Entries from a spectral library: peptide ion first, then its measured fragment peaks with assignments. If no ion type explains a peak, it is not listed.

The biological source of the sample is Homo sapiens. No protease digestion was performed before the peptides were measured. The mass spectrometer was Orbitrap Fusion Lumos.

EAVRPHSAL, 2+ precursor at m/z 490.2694
(102.055 2) [a1]
(110.071 2) [Imm-H]
(131.081 6) [int. SA-CO]
(132.102 10) [y1]
(159.076 10) [int. SA]
(173.092 11) [a2]
(183.076 5) [b2-H2O]
(201.087 9) [b2]
(203.139 8) [y2]
(207.123 1) [int. PH-CO]
(235.118 8) [int. PH]
(416.739 2) [y8-H2O++]
(438.246 10) [b4-H2O]
(456.257 11) [b4]
(524.282 3) [y5]
(553.311 2) [b5]
(662.373 40) [y6-H2O]
(672.355 61) [b6-H2O]
(680.383 13) [y6]
(690.366 84) [b6]
(759.386 100) [b7-H2O]
(777.398 60) [b7]
(779.451 24) [y7]
(820.440 15) [a8]
(830.425 54) [b8-H2O]
(848.434 47) [b8]
(979.527 57) [precursor]
Est. probability: 99%

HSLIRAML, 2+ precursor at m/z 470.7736
(110.071 35) [Imm-H]
(132.102 2) [y1]
(197.103 2) [a2]
(225.098 13) [b2]
(490.280 2) [y4]
(603.364 8) [y5]
(607.367 1) [b5]
(661.377 4) [b6-NH3]
(678.406 3) [b6]
(716.448 29) [y6]
(781.445 3) [a7]
(785.475 3) [y7-H2O]
(791.429 2) [b7-H2O]
(803.480 77) [y7]
(809.447 15) [b7]
(940.537 100) [precursor]
Est. probability: 99%

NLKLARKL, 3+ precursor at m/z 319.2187
(132.102 16) [y1]
(200.139 17) [a2]
(242.186 9) [y2-H2O]
(260.196 5) [y2]
(300.713 5) [y5++]
(341.230 6) [int. LAR]
(404.261 6) [b7-NH3++]
(416.296 4) [y3]
(421.304 7) [y7++]
(469.323 12) [y4-H2O]
(470.308 8) [y4-NH3]
(487.334 65) [y4]
(600.418 100) [y5]
(668.456 14) [a6]
(696.450 31) [b6]
(711.485 32) [y6-NH3]
(728.513 72) [y6]
Est. probability: 99%

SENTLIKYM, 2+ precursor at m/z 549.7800
(104.053 8) [Imm-M]
(136.076 34) [Imm-Y]
(150.058 35) [y1]
(189.087 81) [a2]
(199.071 6) [b2-H2O]
(215.138 6) [int. TL]
(216.098 22) [int. NT]
(217.082 100) [b2]
(242.186 31) [int. IK]
(313.121 51) [y2]
(329.181 16) [int. NTL]
(331.124 17) [b3]
(355.269 6) [int. LIK]
(405.248 11) [int. IKY]
(414.161 20) [b4-H2O]
(432.172 26) [b4]
(441.216 95) [y3]
(442.266 16) [int. NTLI]
(517.260 15) [a5]
(518.333 13) [int. LIKY]
(527.245 31) [b5-H2O]
(528.234 6) [b5-NH3]
(545.256 26) [b5]
(554.300 67) [y4]
(640.329 12) [b6-H2O]
(658.340 12) [b6]
(667.384 36) [y5]
(768.430 33) [y6]
(864.464 60) [y7-H2O]
(865.452 23) [y7-NH3]
(882.475 79) [y7]
(921.504 10) [a8]
(932.479 6) [b8-NH3]
(949.496 35) [b8]
Est. probability: 99%

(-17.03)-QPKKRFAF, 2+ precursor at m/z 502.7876
(166.086 1) [y1]
(493.782 1) [precursor-H2O++]
(540.292 2) [y4]
(668.387 2) [y5]
(740.455 1) [a6]
(768.450 2) [b6]
(796.482 3) [y6]
(811.493 4) [a7]
(839.486 13) [b7]
(1004.566 100) [precursor]
Est. probability: 99%